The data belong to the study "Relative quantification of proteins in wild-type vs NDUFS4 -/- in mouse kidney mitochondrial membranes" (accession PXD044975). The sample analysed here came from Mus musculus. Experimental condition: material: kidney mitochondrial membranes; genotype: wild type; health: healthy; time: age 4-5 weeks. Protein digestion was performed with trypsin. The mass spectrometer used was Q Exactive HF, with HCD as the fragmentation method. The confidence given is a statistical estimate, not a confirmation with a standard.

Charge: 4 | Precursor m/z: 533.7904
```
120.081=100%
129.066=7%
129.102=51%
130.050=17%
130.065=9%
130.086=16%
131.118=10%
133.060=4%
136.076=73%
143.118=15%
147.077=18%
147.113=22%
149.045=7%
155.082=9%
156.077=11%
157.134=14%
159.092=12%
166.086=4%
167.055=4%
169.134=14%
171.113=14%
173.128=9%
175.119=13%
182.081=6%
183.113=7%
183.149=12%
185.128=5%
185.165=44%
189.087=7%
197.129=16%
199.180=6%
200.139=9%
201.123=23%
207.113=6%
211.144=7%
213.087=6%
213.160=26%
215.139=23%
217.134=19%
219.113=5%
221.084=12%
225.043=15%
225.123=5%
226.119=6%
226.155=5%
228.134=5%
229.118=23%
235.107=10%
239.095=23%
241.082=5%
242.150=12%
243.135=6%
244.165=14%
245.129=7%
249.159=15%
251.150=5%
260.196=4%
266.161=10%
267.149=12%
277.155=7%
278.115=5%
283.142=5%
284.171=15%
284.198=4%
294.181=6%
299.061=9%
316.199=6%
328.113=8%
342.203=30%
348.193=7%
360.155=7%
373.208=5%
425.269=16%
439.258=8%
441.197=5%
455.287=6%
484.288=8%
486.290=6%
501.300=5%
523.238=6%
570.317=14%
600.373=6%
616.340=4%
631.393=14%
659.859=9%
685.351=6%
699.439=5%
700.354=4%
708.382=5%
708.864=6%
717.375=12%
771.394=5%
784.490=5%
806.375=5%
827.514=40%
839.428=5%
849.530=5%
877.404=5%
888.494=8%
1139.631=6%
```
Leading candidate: IVEIPFN[Deamidated]STNKYQLSIHK (prob. 98%)
Mods: deamidation on N7; Molecular formula: C98H154N24O29; Calculated monoisotopic mass: 2131.1314 Da; Matched intensity: 38%; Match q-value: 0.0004; Taxon: Mus musculus; Observed mass: 2131.132 Da
Annotated peaks: 120.081 is Imm-F, 129.102 is y1-H2O, 130.086 is y1-NH3, 136.076 is Imm-Y, 147.113 is y1, 185.165 is a2, 213.160 is b2, 266.161 is y2-H2O, 284.171 is y2, 342.203 is b3, 360.155 is int(PFN[Deamidated]), 439.258 is int(VEIP), 455.287 is b4, 484.288 is y4, 616.340 is y10²⁺, 659.859 is y11²⁺, 708.864 is y12-NH3²⁺, 717.375 is y12²⁺, 839.428 is y14²⁺, 888.494 is y7